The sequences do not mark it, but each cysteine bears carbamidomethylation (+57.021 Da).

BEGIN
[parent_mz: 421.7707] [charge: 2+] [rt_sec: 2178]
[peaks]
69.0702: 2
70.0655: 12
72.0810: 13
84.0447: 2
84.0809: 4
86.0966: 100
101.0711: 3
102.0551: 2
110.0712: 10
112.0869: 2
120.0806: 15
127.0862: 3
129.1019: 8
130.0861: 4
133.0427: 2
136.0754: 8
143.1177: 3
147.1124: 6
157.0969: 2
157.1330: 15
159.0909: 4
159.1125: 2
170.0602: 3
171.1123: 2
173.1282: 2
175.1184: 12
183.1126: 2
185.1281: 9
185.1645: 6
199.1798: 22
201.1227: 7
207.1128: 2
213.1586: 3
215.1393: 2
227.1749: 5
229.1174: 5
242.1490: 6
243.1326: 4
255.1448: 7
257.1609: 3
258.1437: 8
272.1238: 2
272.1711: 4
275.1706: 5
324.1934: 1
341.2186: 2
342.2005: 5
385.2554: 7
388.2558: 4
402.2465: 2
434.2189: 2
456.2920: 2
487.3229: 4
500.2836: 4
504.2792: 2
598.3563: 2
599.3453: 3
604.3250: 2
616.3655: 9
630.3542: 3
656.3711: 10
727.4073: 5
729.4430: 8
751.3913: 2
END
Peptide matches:
* ILEVLQK 35%
* IIEVLQK 30%
* ILEVIQK 30%
These differ only by I and L, which have the same mass.
Precursor neutral mass: 841.527 Da
Matched peaks (best match):
mz,ion
86.0966,immonium L/I
199.1798,a2
72.0810,immonium V
616.3655,y5
129.1019,y1-H2O
258.1437,y2-NH3
729.4430,y6
201.1227,int EV-CO
242.1490,int LQ
147.1124,y1
185.1645,int VL-CO
229.1174,int EV
342.2005,int LEV
275.1706,y2
227.1749,b2
84.0809,immonium K-NH3
388.2558,y3
130.0861,y1-NH3
243.1326,int LE
487.3229,y4
213.1586,int VL
257.1609,y2-H2O
101.0711,immonium Q
341.2186,int VLQ
84.0447,immonium E-H2O
598.3563,y5-H2O
215.1393,int LE-CO
102.0551,immonium E
324.1934,int LEV-H2O

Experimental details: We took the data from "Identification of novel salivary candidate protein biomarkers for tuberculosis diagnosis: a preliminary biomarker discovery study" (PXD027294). Taxonomy: Homo sapiens. The sample: material: saliva. Digestion was done with trypsin. Spectra were acquired by HCD fragmentation; the instrument was Q Exactive.